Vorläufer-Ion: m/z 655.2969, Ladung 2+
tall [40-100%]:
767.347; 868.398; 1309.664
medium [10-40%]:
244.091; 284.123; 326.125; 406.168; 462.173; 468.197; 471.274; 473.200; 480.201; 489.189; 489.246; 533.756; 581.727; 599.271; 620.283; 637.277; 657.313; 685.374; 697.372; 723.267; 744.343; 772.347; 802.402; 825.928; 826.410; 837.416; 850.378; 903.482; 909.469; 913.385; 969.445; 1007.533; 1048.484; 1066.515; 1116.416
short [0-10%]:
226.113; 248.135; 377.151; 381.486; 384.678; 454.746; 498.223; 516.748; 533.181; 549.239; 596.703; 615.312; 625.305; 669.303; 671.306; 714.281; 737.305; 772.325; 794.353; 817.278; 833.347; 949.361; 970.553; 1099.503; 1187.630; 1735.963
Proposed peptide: ENPTTFMGHYL (confident, 99%)
Theoretical neutral mass: 1308.5809 Da; Error: -1.2 ppm; Intensity explained: 35%; Bonds covered: 6 of 10; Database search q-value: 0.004; Source protein: Albumin (Alb, P07724); Position in protein: 153-163; Taxon: Mus musculus; Residues whose order the peaks leave open: E1-N2, G8-L11
Peaks accounted for: 489.246 is y4 | 620.283 is y5 | 767.347 is y6 | 868.398 is y7 | 969.445 is y8 | 1066.515 is y9 | 533.756 is y9^2 | 244.091 is b2 | 850.378 is y7-H2O | 1048.484 is y9-H2O | 326.125 is int(MGH) | 489.189 is int(MGHY)

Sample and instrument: Source species: Mus musculus. Sample conditions: material: sperm from caudal epididymis; time: 8 weeks old; multiplexed genotypes: Tmem232 knockout and wild type. Proteolysis: trypsin. What were the spectra measured on? timsTOF Pro. Peaks come from MaxQuant's processed lists, in which most multiply charged fragments are given as 1+.